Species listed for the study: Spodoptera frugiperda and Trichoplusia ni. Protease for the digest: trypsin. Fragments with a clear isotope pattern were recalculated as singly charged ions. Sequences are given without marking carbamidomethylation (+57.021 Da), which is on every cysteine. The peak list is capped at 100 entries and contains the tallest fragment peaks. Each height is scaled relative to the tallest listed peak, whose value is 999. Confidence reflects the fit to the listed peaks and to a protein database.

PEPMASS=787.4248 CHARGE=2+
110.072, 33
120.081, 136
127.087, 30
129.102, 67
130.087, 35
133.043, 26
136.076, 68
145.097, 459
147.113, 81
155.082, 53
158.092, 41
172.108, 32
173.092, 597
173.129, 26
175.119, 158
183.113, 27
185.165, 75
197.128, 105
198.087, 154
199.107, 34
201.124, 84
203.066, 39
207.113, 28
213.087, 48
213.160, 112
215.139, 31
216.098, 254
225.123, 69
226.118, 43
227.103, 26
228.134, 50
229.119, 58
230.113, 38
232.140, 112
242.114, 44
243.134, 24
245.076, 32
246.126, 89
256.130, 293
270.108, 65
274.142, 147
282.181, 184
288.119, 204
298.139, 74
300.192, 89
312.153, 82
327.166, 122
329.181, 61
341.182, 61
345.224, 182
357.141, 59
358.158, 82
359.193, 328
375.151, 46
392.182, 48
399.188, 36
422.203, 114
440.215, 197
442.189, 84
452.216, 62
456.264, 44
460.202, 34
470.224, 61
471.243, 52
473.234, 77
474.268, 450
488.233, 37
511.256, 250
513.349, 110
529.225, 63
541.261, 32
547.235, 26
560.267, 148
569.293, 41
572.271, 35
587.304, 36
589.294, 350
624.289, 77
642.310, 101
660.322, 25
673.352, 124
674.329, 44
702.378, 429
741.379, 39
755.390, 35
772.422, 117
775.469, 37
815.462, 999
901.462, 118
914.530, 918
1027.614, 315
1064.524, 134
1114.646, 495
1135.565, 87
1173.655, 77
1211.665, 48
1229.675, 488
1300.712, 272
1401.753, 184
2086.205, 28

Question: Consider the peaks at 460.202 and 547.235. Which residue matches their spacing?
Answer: The residue mass of serine (S) is 87.032, which matches the gap of 87.033.

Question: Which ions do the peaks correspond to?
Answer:
ion	m/z
a2	145.10
b2-H2O	155.08
y1-NH3	158.09
b2	173.09
internal SL-CO	173.13
y1	175.12
internal SL-H2O	183.11
internal LV-CO	185.17
internal SL	201.12
internal DS	203.07
internal LV	213.16
internal EL-CO	215.14
internal EL-H2O	225.12
internal ID	229.12
y2	232.14
internal EL	243.13
internal DE	245.08
b3-H2O	256.13
internal TAD-H2O	270.11
b3	274.14
internal SLV-H2O	282.18
internal TAD	288.12
internal SLV	300.19
b4-H2O	327.17
y3	345.22
internal IDE	358.16
internal TADS	375.15
b5-H2O	442.19
b5	460.20
internal LIDE	471.24
y4	474.27
b6-H2O	529.23
b6	547.24
y5-NH3	572.27
y5	589.29
b7-H2O	642.31
b7	660.32
y6	702.38
b8-H2O	741.38
y7	815.46
y8	914.53
y9	1027.61
y10	1114.65
y11-H2O	1211.67
y11	1229.68
y12	1300.71
y13	1401.75

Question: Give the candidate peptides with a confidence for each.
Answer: TATADSLVLIDELGR
Estimated confidence: 99%

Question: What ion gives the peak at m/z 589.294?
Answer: For m/z 589.294, the assignment is y5: the last 5 residues (DELGR), charge 1+.

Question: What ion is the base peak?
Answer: It is y7 at m/z 815.462: the last 7 residues (LIDELGR), charge 1+.